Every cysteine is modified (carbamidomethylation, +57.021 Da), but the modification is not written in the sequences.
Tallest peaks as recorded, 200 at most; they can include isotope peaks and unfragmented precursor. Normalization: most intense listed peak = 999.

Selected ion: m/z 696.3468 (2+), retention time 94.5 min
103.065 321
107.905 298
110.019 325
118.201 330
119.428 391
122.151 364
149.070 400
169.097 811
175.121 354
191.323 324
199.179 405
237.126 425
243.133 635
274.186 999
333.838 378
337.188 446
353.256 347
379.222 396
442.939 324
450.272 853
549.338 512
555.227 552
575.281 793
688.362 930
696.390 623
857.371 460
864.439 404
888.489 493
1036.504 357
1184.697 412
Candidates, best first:
- IENM(+15.99)TVLGEDVR	0.99
Modifications: oxidation on M4
Matched intensity: 29%
Observed mass: 1390.679 Da
Order not shown by the fragments: I1-E2, N3-M4, T5-V6, G8-D10
Peak annotations:
- 175.121: y1 +R
- 274.186: y2 +V
- 575.281: y5 +GED
- 688.362: y6 +L
- 888.489: y8 +TV
- 243.133: b2 +IE

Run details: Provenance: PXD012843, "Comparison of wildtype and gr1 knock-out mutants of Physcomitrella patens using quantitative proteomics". Organism of origin: Physcomitrium patens. Conditions of this sample: material: protonema; treatment: high light; time: 1 h; mixed genotypes: wild type background (plastid roGFP2 sensor line) and gr1 knockout. Proteolytic enzyme: trypsin. Acquired on Q Exactive with HCD.